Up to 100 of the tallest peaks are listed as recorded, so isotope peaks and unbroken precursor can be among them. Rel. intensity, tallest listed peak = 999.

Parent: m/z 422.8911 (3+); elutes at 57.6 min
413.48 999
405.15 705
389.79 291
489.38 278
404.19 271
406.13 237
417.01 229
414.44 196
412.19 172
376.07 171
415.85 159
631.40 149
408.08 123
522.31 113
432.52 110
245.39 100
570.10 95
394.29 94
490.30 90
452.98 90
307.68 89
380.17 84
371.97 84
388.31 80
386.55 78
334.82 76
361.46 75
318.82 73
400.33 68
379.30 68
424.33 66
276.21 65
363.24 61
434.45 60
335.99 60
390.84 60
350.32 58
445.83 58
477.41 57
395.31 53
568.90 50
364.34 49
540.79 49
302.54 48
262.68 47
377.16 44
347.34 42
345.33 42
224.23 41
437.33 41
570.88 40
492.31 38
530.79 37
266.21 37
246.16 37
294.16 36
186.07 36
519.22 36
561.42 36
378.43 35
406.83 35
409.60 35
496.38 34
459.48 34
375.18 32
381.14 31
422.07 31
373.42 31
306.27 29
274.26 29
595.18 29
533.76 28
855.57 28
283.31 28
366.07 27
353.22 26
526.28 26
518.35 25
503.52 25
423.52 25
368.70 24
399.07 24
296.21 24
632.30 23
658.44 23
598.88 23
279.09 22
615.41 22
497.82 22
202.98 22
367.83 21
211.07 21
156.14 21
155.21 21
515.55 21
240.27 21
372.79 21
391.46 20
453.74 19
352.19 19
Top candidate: GAFQNLFQSVR - secure, 99%
Mods: none
Chemical formula: C57H87N17O16
Calculated mass: 1265.6517 Da
Precursor mass error: -0.2 ppm
Intensity explained: 22%
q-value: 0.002
Source protein: Androgen receptor (AR, P10275)
Location: 21-31
Taxon: Homo sapiens
Order not shown by the fragments: G1-A2, Q8-S9, V10-R11
Peak annotations:
y4^2	245.39
y2	274.26
b3	276.21
b7^2	389.79
b4	404.19
precursor-18^3	417.01
y7^2	432.52
y4	489.38
y4 M+1	490.30
b5	518.35
y9^2	570.10
b6	631.40
b6 M+1	632.30

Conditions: The material is from Homo sapiens. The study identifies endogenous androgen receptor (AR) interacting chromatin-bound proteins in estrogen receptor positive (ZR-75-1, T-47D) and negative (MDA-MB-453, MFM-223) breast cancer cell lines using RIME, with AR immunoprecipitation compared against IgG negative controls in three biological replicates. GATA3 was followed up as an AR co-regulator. Sample details: material: breast cancer cell line chromatin; extract: chromatin immunoprecipitation (RIME). Digestion protease: trypsin. Fragmentation: CID; instrument: LTQ Orbitrap Velos. Fragments were measured at unit resolution, so match them within 0.5 m/z.